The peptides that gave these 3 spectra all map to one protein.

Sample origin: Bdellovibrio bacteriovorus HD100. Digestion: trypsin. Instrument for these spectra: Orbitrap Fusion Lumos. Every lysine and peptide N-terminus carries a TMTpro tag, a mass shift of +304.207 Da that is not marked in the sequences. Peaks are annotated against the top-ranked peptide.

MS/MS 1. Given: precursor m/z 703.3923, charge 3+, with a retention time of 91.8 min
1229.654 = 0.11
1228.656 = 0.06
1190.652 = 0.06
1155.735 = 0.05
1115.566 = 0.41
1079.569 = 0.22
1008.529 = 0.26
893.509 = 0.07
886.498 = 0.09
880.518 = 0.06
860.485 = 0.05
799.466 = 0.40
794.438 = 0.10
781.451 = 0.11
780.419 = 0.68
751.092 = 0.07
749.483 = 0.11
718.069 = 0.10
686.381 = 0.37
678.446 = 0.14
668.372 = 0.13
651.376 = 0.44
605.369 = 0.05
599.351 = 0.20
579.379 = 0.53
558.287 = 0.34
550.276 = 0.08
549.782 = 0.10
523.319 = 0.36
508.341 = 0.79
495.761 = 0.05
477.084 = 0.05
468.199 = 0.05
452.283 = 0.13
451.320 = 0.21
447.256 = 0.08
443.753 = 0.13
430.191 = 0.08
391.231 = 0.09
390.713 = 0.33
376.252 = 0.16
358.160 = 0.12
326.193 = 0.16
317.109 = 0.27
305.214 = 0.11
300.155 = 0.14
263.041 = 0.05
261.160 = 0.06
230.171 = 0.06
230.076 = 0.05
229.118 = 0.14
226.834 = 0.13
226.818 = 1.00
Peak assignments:
| m/z | ion |
|---|---|
| 451.320 | y1 +K |
| 508.341 | y2 +G |
| 579.379 | y3 +A |
| 678.446 | y4 +V |
| 749.483 | y5 +A |
| 880.518 | y6 +M |
| 452.283 | b1 +F |
| 599.351 | b2 +F |
| 686.381 | b3 +S |
| 799.466 | b4 +I |
| 886.498 | b5 +S |
| 1115.566 | b7 +ND |
| 1228.656 | b8 +L |
| 668.372 | b3-H2O |
| 781.451 | b4-H2O |
| 317.109 | internal SND |
| 430.191 | internal ISND |
| 305.214 | intact tag |
Proposed sequence: FFSISNDLMAVAGK
Posterior probability: 99%

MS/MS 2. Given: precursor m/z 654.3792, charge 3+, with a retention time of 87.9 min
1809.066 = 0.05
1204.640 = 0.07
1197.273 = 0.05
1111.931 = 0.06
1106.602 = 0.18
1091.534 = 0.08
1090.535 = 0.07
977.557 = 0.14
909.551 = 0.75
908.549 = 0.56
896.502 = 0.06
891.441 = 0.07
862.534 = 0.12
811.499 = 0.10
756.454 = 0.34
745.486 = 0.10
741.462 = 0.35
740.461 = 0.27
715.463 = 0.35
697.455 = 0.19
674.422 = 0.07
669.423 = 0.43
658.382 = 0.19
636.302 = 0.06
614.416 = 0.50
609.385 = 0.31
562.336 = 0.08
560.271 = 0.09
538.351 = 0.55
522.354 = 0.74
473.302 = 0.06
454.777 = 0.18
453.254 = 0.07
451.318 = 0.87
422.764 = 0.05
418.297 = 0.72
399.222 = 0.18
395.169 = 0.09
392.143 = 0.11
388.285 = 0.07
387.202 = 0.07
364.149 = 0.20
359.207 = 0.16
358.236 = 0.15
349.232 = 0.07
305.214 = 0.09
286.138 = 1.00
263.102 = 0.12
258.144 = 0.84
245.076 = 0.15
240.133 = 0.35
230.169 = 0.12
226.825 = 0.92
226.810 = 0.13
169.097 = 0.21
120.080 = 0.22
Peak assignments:
| m/z | ion |
|---|---|
| 451.318 | y1 +K |
| 538.351 | y2 +S |
| 609.385 | y3 +A |
| 756.454 | y4 +F |
| 418.297 | b1 +I |
| 614.416 | b3 +PV |
| 715.463 | b4 +T |
| 862.534 | b5 +F |
| 977.557 | b6 +D |
| 1106.602 | b7 +E |
| 697.455 | b4-H2O |
| 364.149 | internal TFD |
| 392.143 | internal FDE |
| 560.271 | internal PVTFD |
| 120.080 | imm(F) |
| 305.214 | intact tag |
Proposed sequence: IPVTFDEVFASK
Posterior probability: 99%

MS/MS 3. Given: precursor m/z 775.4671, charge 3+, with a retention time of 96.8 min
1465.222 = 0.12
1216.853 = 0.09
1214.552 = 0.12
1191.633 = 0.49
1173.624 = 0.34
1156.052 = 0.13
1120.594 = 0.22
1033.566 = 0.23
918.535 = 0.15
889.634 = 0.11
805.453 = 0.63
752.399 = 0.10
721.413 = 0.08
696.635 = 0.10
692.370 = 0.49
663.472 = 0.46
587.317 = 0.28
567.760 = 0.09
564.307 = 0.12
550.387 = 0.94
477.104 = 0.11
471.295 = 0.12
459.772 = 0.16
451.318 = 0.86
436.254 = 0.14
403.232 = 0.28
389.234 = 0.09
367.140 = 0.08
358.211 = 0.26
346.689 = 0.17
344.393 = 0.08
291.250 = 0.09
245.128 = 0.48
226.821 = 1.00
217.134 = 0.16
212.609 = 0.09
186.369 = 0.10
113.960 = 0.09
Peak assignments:
| m/z | ion |
|---|---|
| 451.318 | y1 +K |
| 550.387 | y2 +V |
| 663.472 | y3 +I |
| 889.634 | y5 +LL |
| 436.254 | b1 +M |
| 564.307 | b2 +Q |
| 692.370 | b3 +Q |
| 805.453 | b4 +I |
| 918.535 | b5 +L |
| 1033.566 | b6 +D |
| 1120.594 | b7 +S |
| 1191.633 | b8 +A |
| 1173.624 | b8-H2O |
| 217.134 | internal PF-CO |
| 245.128 | internal PF |
| 358.211 | internal PFL |
| 471.295 | internal PFLL |
Proposed sequence: MQQILDSAPFLLIVK
Posterior probability: 99%

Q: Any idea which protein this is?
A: PAS domain-containing protein (Bd3679, Q6MH77).

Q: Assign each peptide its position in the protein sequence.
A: FFSISNDLMAVAGK (106-119), MQQILDSAPFLLIVK (218-232), IPVTFDEVFASK (284-295).

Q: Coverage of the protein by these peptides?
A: Residues covered: 41; residues in the protein: 326; coverage: 13%.